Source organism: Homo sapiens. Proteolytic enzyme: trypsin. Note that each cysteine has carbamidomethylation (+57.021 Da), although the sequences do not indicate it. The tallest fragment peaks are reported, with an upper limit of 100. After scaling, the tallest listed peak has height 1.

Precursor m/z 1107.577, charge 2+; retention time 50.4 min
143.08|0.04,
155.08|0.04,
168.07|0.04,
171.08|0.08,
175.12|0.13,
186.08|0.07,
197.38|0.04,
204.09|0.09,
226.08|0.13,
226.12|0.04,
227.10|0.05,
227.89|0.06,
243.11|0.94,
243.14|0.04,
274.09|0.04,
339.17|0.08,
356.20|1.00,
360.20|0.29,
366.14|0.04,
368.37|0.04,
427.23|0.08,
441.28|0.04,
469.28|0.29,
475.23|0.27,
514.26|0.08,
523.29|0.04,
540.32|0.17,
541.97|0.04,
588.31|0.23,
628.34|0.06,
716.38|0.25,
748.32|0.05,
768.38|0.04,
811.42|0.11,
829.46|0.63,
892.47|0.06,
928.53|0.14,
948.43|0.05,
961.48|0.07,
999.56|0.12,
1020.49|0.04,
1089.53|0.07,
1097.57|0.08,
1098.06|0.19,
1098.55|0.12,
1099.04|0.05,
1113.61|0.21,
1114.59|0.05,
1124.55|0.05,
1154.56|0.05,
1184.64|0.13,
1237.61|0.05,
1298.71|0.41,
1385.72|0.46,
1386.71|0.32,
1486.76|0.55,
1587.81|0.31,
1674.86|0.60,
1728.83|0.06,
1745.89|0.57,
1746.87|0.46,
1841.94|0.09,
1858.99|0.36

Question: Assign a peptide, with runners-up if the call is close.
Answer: NQIIASTTSNANAVLQIDNAR
How sure: secure
Lower-ranked matches: nothing close

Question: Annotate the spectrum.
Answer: [(175.12, "y1 +R"), (360.20, "y3 +NA"), (475.23, "y4 +D"), (588.31, "y5 +I"), (716.38, "y6 +Q"), (829.46, "y7 +L"), (928.53, "y8 +V"), (999.56, "y9 +A"), (1113.61, "y10 +N"), (1184.64, "y11 +A"), (1298.71, "y12 +N"), (1486.76, "y14 +TS"), (1587.81, "y15 +T"), (1674.86, "y16 +S"), (1745.89, "y17 +A"), (1858.99, "y18 +I"), (243.11, "b2 +NQ"), (356.20, "b3 +I"), (469.28, "b4 +I"), (540.32, "b5 +A"), (1385.72, "b14"), (1841.94, "y18-NH3"), (226.08, "b2-NH3"), (339.17, "b3-NH3"), (523.29, "b5-NH3"), (811.42, "b8-H2O")]

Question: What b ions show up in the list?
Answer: b2, b3, b4, b5 and b14.

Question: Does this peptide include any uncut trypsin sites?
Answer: Missed cleavages: none.

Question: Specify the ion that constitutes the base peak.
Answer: What appears at m/z 356.20 is b3, namely the first 3 residues (NQI), charge 1+.